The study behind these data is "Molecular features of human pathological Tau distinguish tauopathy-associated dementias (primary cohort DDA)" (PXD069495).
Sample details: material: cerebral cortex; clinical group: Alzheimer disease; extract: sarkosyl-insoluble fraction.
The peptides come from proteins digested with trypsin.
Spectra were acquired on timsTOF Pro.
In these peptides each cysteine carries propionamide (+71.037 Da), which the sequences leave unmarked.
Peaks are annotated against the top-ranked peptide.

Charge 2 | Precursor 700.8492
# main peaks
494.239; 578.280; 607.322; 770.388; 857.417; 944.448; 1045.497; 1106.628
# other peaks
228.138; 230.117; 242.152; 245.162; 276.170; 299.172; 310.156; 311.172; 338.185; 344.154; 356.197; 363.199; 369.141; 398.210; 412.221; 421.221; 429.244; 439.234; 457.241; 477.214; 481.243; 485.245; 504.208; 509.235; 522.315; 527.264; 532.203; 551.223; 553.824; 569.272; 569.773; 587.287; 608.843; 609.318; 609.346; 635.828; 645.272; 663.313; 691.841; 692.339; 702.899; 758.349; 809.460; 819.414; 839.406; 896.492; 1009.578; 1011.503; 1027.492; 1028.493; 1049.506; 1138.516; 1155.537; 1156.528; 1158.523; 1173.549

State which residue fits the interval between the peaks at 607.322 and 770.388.
The gap equals 163.066 and corresponds to tyrosine (Y), which has a residue mass of 163.063.

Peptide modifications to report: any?
None.

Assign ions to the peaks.
276.170  y2
363.199  y3
494.239  y4
607.322  y5
770.388  y6
857.417  y7
944.448  y8
1045.497  y9
1173.549  y10
587.287  y10 2+
228.138  b3
356.197  b4
457.241  b5
477.214  y4-NH3
839.406  y7-H2O
1027.492  y9-H2O
1155.537  y10-H2O
1156.528  y10-NH3
578.280  y10-H2O 2+
338.185  b4-H2O
439.234  b5-H2O
429.244  a5
691.841  p-H2O 2+
692.339  p-NH3 2+
242.152  int LQ
299.172  int GLQ

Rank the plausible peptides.
1) GGLQTSSYLMSTR (0.99)

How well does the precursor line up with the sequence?
The m/z should be 700.8456 in theory, so the error is +5.2 ppm.

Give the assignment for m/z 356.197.
The ion b4 accounts for m/z 356.197: the first 4 residues (GGLQ), charge 1+.